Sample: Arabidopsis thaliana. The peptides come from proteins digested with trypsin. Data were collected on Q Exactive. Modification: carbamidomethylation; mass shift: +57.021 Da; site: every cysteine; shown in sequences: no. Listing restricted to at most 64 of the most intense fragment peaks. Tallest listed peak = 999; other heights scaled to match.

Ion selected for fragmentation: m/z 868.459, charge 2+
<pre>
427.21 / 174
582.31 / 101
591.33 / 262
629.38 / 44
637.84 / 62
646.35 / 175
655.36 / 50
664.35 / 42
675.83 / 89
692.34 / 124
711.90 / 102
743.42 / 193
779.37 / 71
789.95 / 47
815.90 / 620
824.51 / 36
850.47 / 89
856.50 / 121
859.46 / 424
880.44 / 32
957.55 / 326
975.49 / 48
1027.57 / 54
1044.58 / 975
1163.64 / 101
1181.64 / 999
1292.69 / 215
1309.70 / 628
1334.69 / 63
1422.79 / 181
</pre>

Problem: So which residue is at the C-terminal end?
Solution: R = arginine.

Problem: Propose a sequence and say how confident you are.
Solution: [Formyl]-EGVIQHSTINNLGIGR 0.85

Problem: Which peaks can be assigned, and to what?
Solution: 1181.64 (y11), 1044.58 (y10), 1309.70 (y12), 859.46 (precursor-H2O 2+), 957.55 (y9), 591.33 (y11 2+), 1292.69 (y12-NH3), 743.42 (y7), 1422.79 (y13), 646.35 (y12-H2O 2+), 692.34 (b6), 856.50 (y8), 711.90 (y13 2+), 582.31 (y11-H2O 2+), 1163.64 (y11-H2O), 779.37 (b7), 1334.69 (b12), 655.36 (y12 2+), 975.49 (b9-H2O), 789.95 (y15 2+), 629.38 (y6)